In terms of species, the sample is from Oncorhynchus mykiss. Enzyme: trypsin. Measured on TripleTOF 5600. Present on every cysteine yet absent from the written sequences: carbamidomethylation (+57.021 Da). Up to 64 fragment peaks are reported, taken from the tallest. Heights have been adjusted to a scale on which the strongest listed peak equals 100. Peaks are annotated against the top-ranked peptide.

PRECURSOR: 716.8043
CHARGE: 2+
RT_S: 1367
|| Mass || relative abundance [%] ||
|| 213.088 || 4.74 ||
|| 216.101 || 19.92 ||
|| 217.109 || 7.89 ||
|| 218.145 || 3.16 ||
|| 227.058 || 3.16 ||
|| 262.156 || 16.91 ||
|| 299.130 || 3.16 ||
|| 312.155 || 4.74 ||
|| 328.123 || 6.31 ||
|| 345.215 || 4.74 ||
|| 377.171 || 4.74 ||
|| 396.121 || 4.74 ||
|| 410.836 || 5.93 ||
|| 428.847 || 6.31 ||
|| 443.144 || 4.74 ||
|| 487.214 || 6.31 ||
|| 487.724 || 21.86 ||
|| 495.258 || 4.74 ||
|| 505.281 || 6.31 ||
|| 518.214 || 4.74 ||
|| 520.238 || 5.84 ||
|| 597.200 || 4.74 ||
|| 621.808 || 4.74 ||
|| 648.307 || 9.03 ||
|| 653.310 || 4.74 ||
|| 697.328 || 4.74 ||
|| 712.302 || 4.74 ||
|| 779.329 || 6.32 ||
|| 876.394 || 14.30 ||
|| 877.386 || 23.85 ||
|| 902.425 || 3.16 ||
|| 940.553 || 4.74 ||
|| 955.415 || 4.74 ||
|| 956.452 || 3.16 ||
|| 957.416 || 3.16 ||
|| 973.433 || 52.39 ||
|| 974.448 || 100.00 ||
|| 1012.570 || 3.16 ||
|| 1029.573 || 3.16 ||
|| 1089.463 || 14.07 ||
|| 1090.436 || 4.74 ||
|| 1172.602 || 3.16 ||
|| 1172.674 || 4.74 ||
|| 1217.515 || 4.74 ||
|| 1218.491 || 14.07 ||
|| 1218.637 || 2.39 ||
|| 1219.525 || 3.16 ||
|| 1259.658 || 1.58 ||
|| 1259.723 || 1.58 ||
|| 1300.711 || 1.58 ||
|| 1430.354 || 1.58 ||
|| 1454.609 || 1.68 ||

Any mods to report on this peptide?
Modifications to report: none.

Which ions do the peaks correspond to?
216.101 = b2 | 443.144 = b4-17 | 520.238 = y4 | 648.307 = y5 | 712.302 = internal PPMQEE | 779.329 = y6 | 876.394 = y7 | 955.415 = y8-18 | 973.433 = y8 | 1217.515 = y10

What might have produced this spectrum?
1. SQEDPPMQEESR (confidence 99%)

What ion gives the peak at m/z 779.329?
m/z: 779.329 | Ion: y6 | Description: the last 6 residues (MQEESR), charge 1+

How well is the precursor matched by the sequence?
Theoretical m/z 716.8041; mass error +0.3 ppm.